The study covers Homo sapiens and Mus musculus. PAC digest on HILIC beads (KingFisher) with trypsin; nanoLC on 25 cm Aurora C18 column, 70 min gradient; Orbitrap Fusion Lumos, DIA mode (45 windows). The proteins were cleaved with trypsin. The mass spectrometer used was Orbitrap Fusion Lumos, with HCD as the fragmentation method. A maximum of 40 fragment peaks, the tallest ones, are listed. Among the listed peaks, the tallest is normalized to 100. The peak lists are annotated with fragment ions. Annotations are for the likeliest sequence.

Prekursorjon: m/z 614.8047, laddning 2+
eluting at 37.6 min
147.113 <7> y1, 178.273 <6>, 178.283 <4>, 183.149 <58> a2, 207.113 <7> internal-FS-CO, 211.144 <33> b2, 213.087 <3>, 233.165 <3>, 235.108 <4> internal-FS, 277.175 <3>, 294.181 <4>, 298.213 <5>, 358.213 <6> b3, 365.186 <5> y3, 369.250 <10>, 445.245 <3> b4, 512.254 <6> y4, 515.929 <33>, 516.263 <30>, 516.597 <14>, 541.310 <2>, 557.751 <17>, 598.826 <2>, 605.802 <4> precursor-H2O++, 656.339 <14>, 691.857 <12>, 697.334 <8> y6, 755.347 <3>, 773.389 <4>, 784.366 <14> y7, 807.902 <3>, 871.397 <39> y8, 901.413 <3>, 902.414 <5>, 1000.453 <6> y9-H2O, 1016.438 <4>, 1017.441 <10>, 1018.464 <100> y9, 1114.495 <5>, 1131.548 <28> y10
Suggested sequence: PLFSSGQFSMK
Confidence: 99%
Chemical formula: C56H85N13O16S | Precursor mass error: -0.8 ppm | Explained intensity: 62% | Backbone bonds with an ion: 8 of 10 | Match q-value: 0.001 | Protein: Outer kinetochore KNL1 complex subunit KNL1 (KNL1, Q8NG31) | Residues the ladder does not order: G6-Q7, S9-M10